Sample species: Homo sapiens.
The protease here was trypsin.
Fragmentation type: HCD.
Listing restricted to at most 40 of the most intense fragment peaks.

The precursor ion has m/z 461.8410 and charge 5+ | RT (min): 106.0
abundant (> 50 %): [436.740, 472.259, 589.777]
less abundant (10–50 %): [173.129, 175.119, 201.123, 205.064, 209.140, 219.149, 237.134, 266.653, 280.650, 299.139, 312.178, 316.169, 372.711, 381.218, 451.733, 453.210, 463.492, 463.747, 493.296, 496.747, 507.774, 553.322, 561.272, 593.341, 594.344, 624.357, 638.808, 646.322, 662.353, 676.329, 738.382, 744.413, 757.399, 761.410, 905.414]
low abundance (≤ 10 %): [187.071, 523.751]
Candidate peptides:
1. HVVSHALQAALGEAC[Carbamidomethyl]HAGALHR (confidence 0.99)
Modified residues: carbamidomethylation on C15
Chemical formula: C98H157N35O28S
Calculated monoisotopic mass: 2304.1658 Da
Protein: Phosphoinositide 3-kinase regulatory subunit 6 (PIK3R6, Q5UE93)
Protein positions: 191-212
Protein's organism: Homo sapiens
Neutral mass: 2304.169 Da
Ions assigned: b8^2+ = 436.740; b9^2+ = 472.259; y11^2+ = 589.777; y6 = 624.357; b6^2+ = 316.169; y5 = 553.322; y7 = 761.410; b10^2+ = 507.774; y12^2+ = 646.322; b5^2+ = 280.650; y1 = 175.119; b7^2+ = 372.711; y9^2+ = 496.747; b9-NH3^2+ = 463.747; a2 = 209.140; y10^2+ = 561.272; b7 = 744.413; b2 = 237.134; y2 = 312.178; int. GE = 187.071